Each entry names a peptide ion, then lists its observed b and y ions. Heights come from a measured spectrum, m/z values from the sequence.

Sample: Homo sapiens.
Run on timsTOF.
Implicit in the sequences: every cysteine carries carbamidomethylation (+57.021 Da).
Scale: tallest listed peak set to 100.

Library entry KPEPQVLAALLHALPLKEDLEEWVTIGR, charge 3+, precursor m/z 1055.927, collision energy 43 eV
355.1976	92	b3
741.4456	100	b14++
792.4614	69	b7
842.9489	76	y14++
1217.6161	24	y10

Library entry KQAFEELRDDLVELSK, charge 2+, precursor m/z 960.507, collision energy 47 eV
347.2289	56	y3
475.2664	19	b4
476.2715	100	y4
604.3090	44	b5
688.4240	69	y6
733.3515	47	b6
803.4509	56	y7
1074.5790	36	y9
1316.7056	43	y11
1445.7482	15	y12

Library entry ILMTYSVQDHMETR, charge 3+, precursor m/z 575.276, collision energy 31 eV
405.2092	46	y3
459.2636	42	b4
508.2349	88	y8++
536.2497	66	y4
551.7509	89	y9++
633.2826	100	y10++
673.3086	39	y5
683.8065	64	y11++
749.3267	47	y12++
788.3356	15	y6
805.8687	61	y13++
916.3942	26	y7
1015.4626	23	y8
1102.4946	37	y9
1265.5579	72	y10

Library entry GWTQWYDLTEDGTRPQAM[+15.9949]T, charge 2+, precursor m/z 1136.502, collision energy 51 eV
267.1009	100	y2
473.2143	25	b4
563.2494	39	y5
659.2936	52	b5
719.3505	15	y6
820.3982	39	y7
822.3569	91	b6
992.4466	25	y9
1121.4891	44	y10
1151.5156	53	b9
1335.6208	29	y12

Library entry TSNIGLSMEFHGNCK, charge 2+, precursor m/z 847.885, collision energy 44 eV
303.1299	60	b3
307.1435	71	y2
416.2140	100	b4
421.1864	18	y3
473.2354	50	b5
586.3195	26	b6
615.2668	26	y5
762.3351	57	y6
804.3920	34	b8
891.3777	19	y7
1109.4503	27	y9
1279.5558	20	y11

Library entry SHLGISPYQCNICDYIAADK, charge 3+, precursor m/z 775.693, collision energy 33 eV
225.0982	98	b2
262.1397	22	y2
404.2140	67	y4
508.2878	43	b5
595.3198	72	b6
629.2877	35	b11++
680.3614	100	y6
765.8450	92	b13++
823.3585	83	b14++
855.4359	38	b8
909.3953	93	y15++
955.4189	64	y8
961.4322	93	b16++
983.4945	63	b9
1050.9901	65	y18++
1068.5031	44	y9
1342.5767	54	y11

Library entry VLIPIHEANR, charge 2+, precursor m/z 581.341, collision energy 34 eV
213.1598	30	b2
326.2438	28	b3
360.1990	27	y3
489.2416	92	y4
626.3005	62	y5
739.3846	40	y6
836.4373	100	y7
949.5214	7	y8

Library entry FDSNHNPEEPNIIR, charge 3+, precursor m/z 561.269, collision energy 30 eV
306.6950	89	y5++
401.2871	42	y3
484.2640	63	y8++
515.3300	83	y4
601.2365	50	b5
612.3828	93	y5
710.3524	100	y12++
715.2794	30	b6
741.4254	87	y6
767.8658	55	y13++
870.4680	25	y7
941.3748	21	b8
967.5207	51	y8
1070.4174	21	b9
1081.5636	35	y9

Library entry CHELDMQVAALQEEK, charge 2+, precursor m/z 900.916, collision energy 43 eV
427.1394	58	b3
533.2566	66	y4
540.2235	79	b4
655.2504	22	b5
788.4149	100	y7
1015.5419	64	y9
1261.6093	65	y11
1396.6348	23	b12

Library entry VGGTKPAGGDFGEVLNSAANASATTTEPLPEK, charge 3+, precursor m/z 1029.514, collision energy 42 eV
373.2082	45	y3
443.2613	100	b5
583.3450	73	y5
587.2804	97	b13++
587.3035	32	y11++
636.8146	50	b14++
668.3726	23	b8
679.8436	47	y13++
712.3876	58	y6
750.3781	21	b16++
750.8807	56	y15++
793.8941	63	b17++
794.3967	46	y16++
813.4352	8	y7
829.4127	50	b18++
840.4210	45	b10
851.4182	28	y17++
864.9312	79	b19++
914.4829	22	y8
921.9527	60	b20++
957.4713	52	b21++
957.4944	68	y19++
1000.9872	93	b22++
1015.5306	43	y9
1044.5109	46	b12
1050.5264	51	y21++
1086.5677	23	y10
1137.5535	37	b25++
1173.5535	7	b13
1173.5997	26	y11
1188.0773	32	b26++
1244.6368	30	y12
1252.5986	31	b27++
1272.6219	56	b14
1357.6670	50	b29++
1358.6798	6	y13
1385.7059	17	b15
1499.7489	27	b16